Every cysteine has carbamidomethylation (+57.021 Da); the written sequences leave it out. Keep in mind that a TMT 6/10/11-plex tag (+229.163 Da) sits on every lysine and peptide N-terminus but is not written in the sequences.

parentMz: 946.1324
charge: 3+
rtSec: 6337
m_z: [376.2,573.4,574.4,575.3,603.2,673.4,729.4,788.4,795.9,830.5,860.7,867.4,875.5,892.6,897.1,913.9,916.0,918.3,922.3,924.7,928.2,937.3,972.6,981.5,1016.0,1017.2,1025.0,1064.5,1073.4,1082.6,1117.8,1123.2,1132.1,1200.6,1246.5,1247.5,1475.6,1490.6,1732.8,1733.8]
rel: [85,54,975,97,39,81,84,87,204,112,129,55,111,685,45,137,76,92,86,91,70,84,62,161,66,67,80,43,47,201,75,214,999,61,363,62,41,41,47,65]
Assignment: LESGLTN(deam)GDEPM(ox)DQDLSDVPTK [very likely]
Modifications: deamidation on N7 and oxidation on M12
Bond coverage: 13 of 21
Protein: Cleavage and polyadenylation specificity factor subunit 2 (CPSF2, Q9P2I0)
Location: 500-521
Organism: Homo sapiens
Precursor neutral mass: 2835.375 Da
Residues whose order the peaks leave open: L1-L5, N7-G8, P11-M12, D13-Q14, P20-T21
Peaks accounted for:
376.2: y1
574.4: y3
673.4: y4
788.4: y5
875.5: y6
795.9: y12(2+)
860.7: y13(2+)
918.3: y14(2+)
729.4: b5
830.5: b6
1246.5: b10
1490.6: b12
1733.8: b14
867.4: b14(2+)
924.7: b15(2+)
981.5: b16(2+)
1025.0: b17(2+)
1082.6: b18(2+)
1132.1: b19(2+)
1475.6: y11-18
916.0: b15-18(2+)
972.6: b16-18(2+)
1016.0: b17-18(2+)
1073.4: b18-18(2+)
1123.2: b19-18(2+)
575.3: y3 13C

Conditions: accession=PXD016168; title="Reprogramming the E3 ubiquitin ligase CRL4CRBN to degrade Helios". The biological material was derived from Homo sapiens. Conditions of this sample: run type: fraction series; strain: Jurkat; material: cells; health: T-cell acute lymphoblastic leukemia cell line; time: 4 hours; tmt channels: vehicle (DMSO) x3, ALV1 1 µM, ALV2 1 µM; fraction: 4. The digestion used trypsin. Fragmentation by CID; spectra measured on Orbitrap Fusion Lumos. Fragments were measured at unit resolution, so match them within 0.5 m/z.